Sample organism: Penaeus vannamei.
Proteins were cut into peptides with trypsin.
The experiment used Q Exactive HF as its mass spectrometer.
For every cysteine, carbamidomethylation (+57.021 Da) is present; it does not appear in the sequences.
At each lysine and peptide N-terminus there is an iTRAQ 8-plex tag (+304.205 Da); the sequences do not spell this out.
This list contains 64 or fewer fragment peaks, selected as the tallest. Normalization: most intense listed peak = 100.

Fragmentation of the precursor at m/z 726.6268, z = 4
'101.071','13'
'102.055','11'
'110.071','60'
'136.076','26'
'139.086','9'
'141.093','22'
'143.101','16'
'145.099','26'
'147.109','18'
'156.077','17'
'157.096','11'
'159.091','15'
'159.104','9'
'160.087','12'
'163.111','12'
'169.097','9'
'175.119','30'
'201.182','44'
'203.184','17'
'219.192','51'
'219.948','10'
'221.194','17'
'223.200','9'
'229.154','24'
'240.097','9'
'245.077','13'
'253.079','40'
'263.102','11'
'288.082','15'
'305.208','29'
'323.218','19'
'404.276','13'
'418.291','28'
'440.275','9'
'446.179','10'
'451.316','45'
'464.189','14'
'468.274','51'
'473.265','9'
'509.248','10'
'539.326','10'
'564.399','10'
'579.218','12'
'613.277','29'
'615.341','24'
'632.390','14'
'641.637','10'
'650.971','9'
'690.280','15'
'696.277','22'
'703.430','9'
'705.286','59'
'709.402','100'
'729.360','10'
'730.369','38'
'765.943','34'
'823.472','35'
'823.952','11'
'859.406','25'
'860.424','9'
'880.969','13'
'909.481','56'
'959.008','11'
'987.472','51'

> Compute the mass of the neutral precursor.
The value is 2902.478 Da, the product of (m/z − 1.00728) and 4.

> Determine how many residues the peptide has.
Peptide length = 19 residues.

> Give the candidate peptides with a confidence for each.
YFDEQVGDDLPNEVREELK
Match confidence: 99%

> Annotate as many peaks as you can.
* 101.071 = imm Q
* 102.055 = imm E
* 136.076 = imm Y
* 288.082 = int GDD
* 440.275 = a1
* 451.316 = y1
* 468.274 = b1
* 473.265 = y9(3+)
* 539.326 = y6(2+)
* 564.399 = y2
* 615.341 = b2
* 709.402 = y9(2+)
* 730.369 = b3
* 765.943 = y10(2+)
* 823.472 = y11(2+)
* 859.406 = b4
* 880.969 = y12(2+)
* 909.481 = y13(2+)
* 959.008 = y14(2+)
* 987.472 = b5

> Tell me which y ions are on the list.
y1, y2, y6, y9, y10, y11, y12, y13 and y14.

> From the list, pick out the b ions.
b1, b2, b3, b4 and b5.

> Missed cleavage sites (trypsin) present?
Missed cleavage count: 1; located after R15.